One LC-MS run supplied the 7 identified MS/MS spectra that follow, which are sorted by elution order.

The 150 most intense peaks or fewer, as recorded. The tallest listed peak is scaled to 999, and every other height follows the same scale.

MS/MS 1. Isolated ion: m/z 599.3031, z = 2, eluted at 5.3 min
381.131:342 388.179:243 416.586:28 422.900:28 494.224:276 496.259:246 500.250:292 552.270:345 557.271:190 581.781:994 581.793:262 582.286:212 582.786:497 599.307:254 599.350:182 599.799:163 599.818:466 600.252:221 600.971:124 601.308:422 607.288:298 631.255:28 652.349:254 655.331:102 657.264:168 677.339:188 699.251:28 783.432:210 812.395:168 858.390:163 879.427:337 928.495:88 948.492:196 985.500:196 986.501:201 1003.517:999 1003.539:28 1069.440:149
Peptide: GHGYILASSHR, probability 90%
Mods: none | Elemental formula: C52H80N18O15 | Precursor mass error: -11.2 ppm | Bond coverage: 3 of 10 | Neutral mass: 1196.592 Da
Identified fragments:
* 557.271 = y(5)
* 599.307 = precursor++
* 652.349 = y(6)-H2O
* 783.432 = y(7)
* 928.495 = y(8)-H2O
* 986.501 = y(9)-NH3
* 1003.539 = y(9)

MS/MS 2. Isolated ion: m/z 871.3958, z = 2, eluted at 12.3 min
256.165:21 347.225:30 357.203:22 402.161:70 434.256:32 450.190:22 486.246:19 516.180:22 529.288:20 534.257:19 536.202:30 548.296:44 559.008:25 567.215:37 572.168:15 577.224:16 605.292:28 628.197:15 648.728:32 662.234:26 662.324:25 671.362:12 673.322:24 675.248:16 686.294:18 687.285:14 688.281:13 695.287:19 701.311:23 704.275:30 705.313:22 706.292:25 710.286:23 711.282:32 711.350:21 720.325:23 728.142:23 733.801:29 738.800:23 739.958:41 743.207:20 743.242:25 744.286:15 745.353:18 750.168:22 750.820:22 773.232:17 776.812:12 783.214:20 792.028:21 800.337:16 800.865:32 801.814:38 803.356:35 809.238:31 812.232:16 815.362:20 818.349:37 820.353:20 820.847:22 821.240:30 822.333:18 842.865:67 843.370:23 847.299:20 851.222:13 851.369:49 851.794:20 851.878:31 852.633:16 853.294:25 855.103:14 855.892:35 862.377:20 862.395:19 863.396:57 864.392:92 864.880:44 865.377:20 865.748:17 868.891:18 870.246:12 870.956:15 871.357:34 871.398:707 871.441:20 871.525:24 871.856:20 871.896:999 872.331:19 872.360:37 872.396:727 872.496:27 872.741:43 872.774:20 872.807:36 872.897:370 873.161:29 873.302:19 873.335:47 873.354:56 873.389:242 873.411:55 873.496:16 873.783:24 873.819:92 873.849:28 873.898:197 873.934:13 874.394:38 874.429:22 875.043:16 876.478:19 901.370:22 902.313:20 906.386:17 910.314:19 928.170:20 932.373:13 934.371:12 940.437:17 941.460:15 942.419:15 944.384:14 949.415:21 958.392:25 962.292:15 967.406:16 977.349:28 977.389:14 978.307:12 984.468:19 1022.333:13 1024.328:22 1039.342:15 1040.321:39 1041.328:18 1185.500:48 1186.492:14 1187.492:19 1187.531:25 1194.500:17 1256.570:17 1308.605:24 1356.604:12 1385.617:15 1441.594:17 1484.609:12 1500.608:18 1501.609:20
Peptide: IKDEADMNNYNSSIK, probability 90%
Mods: none | Elemental formula: C72H116N20O28S | Precursor mass error: -12.5 ppm | Bond coverage: 9 of 14 | Neutral mass: 1740.777 Da
Identified fragments:
* 347.225 = y(3)
* 357.203 = b(3)
* 434.256 = y(4)
* 450.190 = b(8)-H2O++
* 486.246 = b(4)
* 548.296 = y(5)
* 711.350 = y(6)
* 750.820 = y(13)++
* 803.356 = b(7)
* 862.395 = precursor-H2O++
* 871.398 = precursor++
* 1185.500 = y(10)
* 1194.500 = b(10)
* 1256.570 = y(11)
* 1500.608 = y(13)
* 1501.609 = y(13) iso1

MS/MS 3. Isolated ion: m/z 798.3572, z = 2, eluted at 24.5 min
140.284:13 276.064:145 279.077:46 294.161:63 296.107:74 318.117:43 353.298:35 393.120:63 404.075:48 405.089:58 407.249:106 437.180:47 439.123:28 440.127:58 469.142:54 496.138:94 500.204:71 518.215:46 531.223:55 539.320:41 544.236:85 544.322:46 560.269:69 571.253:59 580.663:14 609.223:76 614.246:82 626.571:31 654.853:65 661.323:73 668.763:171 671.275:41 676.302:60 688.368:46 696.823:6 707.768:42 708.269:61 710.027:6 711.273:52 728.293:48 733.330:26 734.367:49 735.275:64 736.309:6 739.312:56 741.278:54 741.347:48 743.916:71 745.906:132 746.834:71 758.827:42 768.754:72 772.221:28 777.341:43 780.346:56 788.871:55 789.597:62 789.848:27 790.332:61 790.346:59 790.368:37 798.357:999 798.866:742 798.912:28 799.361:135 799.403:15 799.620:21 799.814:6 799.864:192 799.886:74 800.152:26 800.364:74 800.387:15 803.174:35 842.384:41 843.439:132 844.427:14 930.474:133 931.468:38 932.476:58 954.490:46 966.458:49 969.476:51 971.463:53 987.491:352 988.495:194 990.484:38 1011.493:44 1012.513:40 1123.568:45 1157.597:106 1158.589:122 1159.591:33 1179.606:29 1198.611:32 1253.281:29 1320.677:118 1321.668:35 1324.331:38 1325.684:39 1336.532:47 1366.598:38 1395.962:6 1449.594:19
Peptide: DC(+57.02)YGLGSGQNHFIK, probability 99%
Mods: carbamidomethylation on C2 | Elemental formula: C69H102N20O22S | Precursor mass error: -12.5 ppm | Bond coverage: 9 of 13 | Neutral mass: 1594.700 Da
Identified fragments:
* 276.064 = b(2)
* 439.123 = b(3)
* 496.138 = b(4)
* 544.322 = y(4)
* 609.223 = b(5)
* 668.763 = b(12)++
* 735.275 = b(7)-H2O
* 789.848 = precursor-NH3++
* 798.357 = precursor++
* 798.866 = precursor++ iso1
* 799.361 = precursor++ iso2
* 843.439 = y(7)
* 930.474 = y(8)
* 969.476 = y(9)-H2O
* 987.491 = y(9)
* 988.495 = y(9) iso1
* 1157.597 = y(11)
* 1320.677 = y(12)
* 1336.532 = b(12)
* 1449.594 = b(13)

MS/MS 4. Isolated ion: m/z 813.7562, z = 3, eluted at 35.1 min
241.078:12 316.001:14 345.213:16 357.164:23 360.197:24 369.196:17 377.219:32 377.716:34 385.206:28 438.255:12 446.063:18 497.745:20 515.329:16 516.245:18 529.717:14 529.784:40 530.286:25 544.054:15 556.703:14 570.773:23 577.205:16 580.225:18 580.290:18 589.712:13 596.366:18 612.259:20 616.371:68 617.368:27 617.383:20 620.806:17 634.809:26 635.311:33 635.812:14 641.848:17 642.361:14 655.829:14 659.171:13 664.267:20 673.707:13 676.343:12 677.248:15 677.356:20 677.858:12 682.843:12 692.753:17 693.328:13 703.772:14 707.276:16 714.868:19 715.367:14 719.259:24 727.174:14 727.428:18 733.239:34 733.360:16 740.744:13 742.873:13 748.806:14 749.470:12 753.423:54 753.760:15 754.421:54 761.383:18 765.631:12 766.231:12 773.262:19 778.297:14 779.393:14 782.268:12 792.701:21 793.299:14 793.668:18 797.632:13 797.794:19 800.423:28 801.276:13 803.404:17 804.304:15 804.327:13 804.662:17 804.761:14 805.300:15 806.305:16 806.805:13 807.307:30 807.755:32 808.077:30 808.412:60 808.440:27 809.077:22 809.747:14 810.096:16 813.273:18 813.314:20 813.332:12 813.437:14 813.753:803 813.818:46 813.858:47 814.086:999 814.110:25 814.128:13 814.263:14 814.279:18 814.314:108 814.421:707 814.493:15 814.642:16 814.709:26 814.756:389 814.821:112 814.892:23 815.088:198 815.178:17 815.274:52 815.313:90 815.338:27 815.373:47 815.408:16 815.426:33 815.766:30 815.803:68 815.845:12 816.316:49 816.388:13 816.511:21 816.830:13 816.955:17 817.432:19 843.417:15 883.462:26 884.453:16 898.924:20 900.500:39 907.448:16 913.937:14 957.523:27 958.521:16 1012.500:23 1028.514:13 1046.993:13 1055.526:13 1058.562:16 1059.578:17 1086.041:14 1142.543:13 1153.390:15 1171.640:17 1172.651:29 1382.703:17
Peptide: LRDQIQEQEQITGFHTLAGVR, probability 99%
Mods: none | Elemental formula: C105H171N33O34 | Precursor mass error: -8.1 ppm | Bond coverage: 12 of 20 | Neutral mass: 2438.247 Da
Identified fragments:
* 369.196 = b(6)-NH3++
* 377.219 = y(7)++
* 377.716 = b(6)++
* 497.745 = b(8)-NH3++
* 515.329 = y(5)
* 529.784 = y(10)++
* 530.286 = y(10)++ iso1
* 570.773 = b(9)++
* 616.371 = y(6)
* 634.809 = b(10)++
* 635.311 = b(10)++ iso1
* 635.812 = b(10)++ iso2
* 641.848 = y(12)-NH3++
* 682.843 = b(11)-NH3++
* 714.868 = y(13)++
* 715.367 = y(13)++ iso1
* 733.360 = b(12)-NH3++
* 753.423 = y(7)
* 761.383 = b(13)-H2O++
* 807.755 = precursor-H2O+++
* 808.077 = precursor-NH3+++
* 808.412 = precursor-NH3+++ iso1
* 813.753 = precursor+++
* 814.086 = precursor+++ iso1
* 843.417 = y(15)++
* 883.462 = b(7)
* 898.924 = y(16)-NH3++
* 900.500 = y(8)
* 907.448 = y(16)++
* 957.523 = y(9)
* 958.521 = y(9) iso1
* 1058.562 = y(10)
* 1171.640 = y(11)

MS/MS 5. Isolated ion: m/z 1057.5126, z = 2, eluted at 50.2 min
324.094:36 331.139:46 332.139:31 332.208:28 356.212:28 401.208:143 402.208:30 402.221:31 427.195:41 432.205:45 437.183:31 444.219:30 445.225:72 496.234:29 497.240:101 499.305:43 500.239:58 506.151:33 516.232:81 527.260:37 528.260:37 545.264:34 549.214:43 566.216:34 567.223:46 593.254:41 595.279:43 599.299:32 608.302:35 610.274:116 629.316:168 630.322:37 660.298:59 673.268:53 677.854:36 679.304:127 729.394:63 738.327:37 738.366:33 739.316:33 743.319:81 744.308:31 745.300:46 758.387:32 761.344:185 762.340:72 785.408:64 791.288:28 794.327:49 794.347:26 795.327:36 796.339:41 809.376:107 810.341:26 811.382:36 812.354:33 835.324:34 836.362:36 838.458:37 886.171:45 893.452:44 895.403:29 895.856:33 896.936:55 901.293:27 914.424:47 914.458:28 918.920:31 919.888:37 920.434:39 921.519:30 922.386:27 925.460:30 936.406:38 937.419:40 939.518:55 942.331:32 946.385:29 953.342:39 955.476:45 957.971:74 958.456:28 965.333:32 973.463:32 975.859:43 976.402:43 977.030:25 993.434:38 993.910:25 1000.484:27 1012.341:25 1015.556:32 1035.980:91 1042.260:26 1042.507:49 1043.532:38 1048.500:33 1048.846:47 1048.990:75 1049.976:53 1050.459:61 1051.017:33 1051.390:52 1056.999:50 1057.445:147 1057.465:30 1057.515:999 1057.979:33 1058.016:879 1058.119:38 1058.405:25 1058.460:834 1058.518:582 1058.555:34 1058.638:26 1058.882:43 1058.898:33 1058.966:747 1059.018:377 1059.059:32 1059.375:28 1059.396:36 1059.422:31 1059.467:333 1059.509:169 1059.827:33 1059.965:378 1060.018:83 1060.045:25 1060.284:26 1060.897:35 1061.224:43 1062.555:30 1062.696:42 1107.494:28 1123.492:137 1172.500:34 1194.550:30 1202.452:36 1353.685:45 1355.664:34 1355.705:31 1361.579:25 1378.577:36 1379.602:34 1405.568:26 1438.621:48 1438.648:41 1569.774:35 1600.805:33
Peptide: AQMITDTPITQEGVLDPER, probability 99%
Mods: none | Elemental formula: C89H148N24O33S | Precursor mass error: -12.1 ppm | Bond coverage: 12 of 18 | Neutral mass: 2113.011 Da
Identified fragments:
* 331.139 = b(3)
* 401.208 = y(3)
* 402.208 = y(3) iso1
* 427.195 = b(4)-NH3
* 444.219 = b(4)
* 516.232 = y(4)
* 527.260 = b(5)-H2O
* 545.264 = b(5)
* 629.316 = y(5)
* 630.322 = y(5) iso1
* 660.298 = b(6)
* 743.319 = b(7)-H2O
* 744.308 = b(7)-NH3
* 761.344 = b(7)
* 785.408 = y(7)
* 914.458 = y(8)
* 957.971 = y(17)++
* 1042.507 = y(9)
* 1048.500 = precursor-H2O++
* 1048.990 = precursor-NH3++
* 1057.515 = precursor++
* 1058.016 = precursor++ iso1
* 1353.685 = y(12)
* 1569.774 = y(14)
Likely co-fragmented peptide: C(+57.02)YLELDQAWQAQNYGEK, charge 2, m/z 1058.46; its peaks: b(3) 437.183, y(4) 496.234, y(5) 610.274, b(5) 679.304, b(6) 794.327, b(7) 922.386

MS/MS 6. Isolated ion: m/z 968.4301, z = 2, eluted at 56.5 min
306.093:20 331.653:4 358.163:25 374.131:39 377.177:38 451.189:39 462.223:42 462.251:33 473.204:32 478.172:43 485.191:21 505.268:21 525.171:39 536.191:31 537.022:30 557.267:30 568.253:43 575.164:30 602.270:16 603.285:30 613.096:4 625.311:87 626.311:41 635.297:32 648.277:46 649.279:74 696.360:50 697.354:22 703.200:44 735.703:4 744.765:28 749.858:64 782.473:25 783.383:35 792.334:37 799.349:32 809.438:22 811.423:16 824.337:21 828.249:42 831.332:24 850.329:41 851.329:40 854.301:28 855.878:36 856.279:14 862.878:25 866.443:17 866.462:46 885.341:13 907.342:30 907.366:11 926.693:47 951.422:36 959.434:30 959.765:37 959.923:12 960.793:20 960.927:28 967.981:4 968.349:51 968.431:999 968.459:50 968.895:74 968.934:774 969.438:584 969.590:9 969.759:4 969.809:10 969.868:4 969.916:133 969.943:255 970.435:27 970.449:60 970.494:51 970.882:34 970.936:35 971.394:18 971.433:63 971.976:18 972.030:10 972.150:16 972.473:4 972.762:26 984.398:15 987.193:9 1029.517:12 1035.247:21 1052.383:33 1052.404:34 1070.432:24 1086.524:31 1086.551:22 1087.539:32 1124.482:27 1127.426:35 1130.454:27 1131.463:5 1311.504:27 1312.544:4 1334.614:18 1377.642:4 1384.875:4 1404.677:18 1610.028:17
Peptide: GPGC(+57.02)YLSDGYGLAYDLSK, probability 90%
Mods: carbamidomethylation on C4 | Elemental formula: C86H126N20O29S | Precursor mass error: -13.6 ppm | Bond coverage: 9 of 17 | Neutral mass: 1934.846 Da
Identified fragments:
* 462.251 = y(4)
* 478.172 = internal-PGC(+57.02)Y
* 625.311 = y(5)
* 626.311 = y(5) iso1
* 648.277 = b(6)
* 696.360 = y(6)
* 809.438 = y(7)
* 850.329 = b(8)
* 851.329 = b(8) iso1
* 862.878 = y(15)++
* 866.462 = y(8)
* 907.366 = b(9)
* 959.434 = precursor-H2O++
* 959.923 = precursor-NH3++
* 1029.517 = y(9)
* 1052.404 = b(10)-H2O
* 1070.432 = b(10)
* 1086.551 = y(10)
* 1127.426 = b(11)

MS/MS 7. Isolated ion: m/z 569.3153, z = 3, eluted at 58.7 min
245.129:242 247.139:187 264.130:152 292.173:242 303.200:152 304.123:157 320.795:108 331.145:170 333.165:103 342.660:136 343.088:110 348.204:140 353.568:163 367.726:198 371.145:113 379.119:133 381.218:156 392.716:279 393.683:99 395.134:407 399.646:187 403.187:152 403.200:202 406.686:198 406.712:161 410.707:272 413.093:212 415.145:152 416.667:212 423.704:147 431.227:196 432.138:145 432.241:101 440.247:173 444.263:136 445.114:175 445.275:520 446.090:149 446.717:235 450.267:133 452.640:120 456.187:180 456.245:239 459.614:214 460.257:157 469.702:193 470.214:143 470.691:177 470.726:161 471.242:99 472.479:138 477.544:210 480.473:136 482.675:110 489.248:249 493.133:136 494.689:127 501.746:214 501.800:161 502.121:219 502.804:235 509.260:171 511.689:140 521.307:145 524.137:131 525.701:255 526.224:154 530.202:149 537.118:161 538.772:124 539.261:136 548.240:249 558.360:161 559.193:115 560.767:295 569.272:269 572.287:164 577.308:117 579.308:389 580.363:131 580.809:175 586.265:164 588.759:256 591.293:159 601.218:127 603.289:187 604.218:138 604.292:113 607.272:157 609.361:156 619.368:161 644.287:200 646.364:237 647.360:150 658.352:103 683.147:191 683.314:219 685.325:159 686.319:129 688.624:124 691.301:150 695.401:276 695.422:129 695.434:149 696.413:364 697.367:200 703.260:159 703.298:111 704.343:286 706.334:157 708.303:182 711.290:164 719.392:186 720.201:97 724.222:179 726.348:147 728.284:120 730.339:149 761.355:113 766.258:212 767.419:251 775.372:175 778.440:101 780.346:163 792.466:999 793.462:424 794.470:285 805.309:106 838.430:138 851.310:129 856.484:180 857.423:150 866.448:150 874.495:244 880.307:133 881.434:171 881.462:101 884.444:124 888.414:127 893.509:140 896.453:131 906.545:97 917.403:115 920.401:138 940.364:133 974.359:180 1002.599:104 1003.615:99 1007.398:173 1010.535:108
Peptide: TPMIFNPIPHLQGLK, probability 90%
Mods: none | Elemental formula: C80H128N20O19S | Precursor mass error: -8.5 ppm | Bond coverage: 5 of 14 | Neutral mass: 1704.924 Da
Identified fragments:
* 445.275 = y(4)
* 501.800 = y(9)++
* 558.360 = y(5)
* 572.287 = b(5)-H2O
* 686.319 = b(6)-H2O
* 695.422 = y(6)
* 704.343 = b(6)
* 792.466 = y(7)
* 793.462 = y(7) iso1
* 794.470 = y(7) iso2
* 896.453 = b(8)-H2O
* 1002.599 = y(9)

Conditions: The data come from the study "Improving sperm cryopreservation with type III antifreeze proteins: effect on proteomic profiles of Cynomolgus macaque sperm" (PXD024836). Recorded for this sample: organism: Macaca fascicularis; material: sperm. The digesting enzyme was trypsin. What were the spectra measured on? timsTOF Pro.